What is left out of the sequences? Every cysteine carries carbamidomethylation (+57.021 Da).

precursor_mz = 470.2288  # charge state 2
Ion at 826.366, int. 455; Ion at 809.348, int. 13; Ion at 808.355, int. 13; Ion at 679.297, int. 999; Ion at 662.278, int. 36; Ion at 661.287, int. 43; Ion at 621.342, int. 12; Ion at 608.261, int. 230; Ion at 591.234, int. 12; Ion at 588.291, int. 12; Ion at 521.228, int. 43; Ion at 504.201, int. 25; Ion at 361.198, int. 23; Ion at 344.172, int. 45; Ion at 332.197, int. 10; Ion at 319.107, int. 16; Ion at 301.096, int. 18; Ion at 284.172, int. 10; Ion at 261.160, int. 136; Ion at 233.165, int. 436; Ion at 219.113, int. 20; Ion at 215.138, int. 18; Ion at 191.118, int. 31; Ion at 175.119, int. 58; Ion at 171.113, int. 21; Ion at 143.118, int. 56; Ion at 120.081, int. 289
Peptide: IFASCWR, 0.99
Modified residues: only the fixed ones
Molecular formula: C43H62N12O10S
Error: -0.2 ppm
Share of listed intensity explained: 94%
Backbone bonds with an ion: 6 of 6
Stretches of unproven order: none
Explained peaks: 120.081 (F immonium), 175.119 (y1), 191.118 (internal-FA-CO), 219.113 (internal-FA), 233.165 (a2), 261.160 (b2), 301.096 (internal-ASC-H2O), 319.107 (internal-ASC), 332.197 (b3), 344.172 (y2-NH3), 361.198 (y2), 504.201 (y3-NH3), 521.228 (y3), 591.234 (y4-NH3), 608.261 (y4), 661.287 (y5-H2O), 679.297 (y5), 808.355 (y6-H2O), 826.366 (y6)

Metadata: The sample: run type: standard. For these spectra the fragmentation method was HCD. The sample consists of synthetic peptides.